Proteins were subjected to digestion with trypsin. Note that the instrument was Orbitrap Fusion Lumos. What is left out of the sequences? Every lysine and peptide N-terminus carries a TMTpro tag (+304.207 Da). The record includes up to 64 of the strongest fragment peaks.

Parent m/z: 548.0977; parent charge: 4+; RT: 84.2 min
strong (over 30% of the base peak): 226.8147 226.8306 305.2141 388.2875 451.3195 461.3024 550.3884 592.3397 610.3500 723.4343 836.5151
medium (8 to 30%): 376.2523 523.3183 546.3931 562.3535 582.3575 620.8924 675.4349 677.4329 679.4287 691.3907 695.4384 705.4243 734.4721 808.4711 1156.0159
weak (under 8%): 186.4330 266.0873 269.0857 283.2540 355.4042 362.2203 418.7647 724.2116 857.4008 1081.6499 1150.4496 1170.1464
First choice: AFSILLKEEVK (secure)
Modified residues: only the fixed ones
Formula: C84[13C]21H176N16[15N]6O26
Monoisotopic mass: 2188.3653 Da
Mass error: -1.6 ppm
Explained intensity: 67%
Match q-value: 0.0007
Neutral mass: 2188.362 Da
What each peak is:
y1 451.3195
y2 550.3884
y3 679.4287
y4 808.4711
y5^2 620.8924
y6^2 677.4329
b1 376.2523
b2 523.3183
b3 610.3500
b4 723.4343
b5 836.5151
b3-H2O 592.3397
b4-H2O 705.4243
a3 582.3575
a4 695.4384
LK internal 546.3931
KE internal 562.3535
LKE internal 675.4349
KEE internal 691.3907
tag ion 305.2141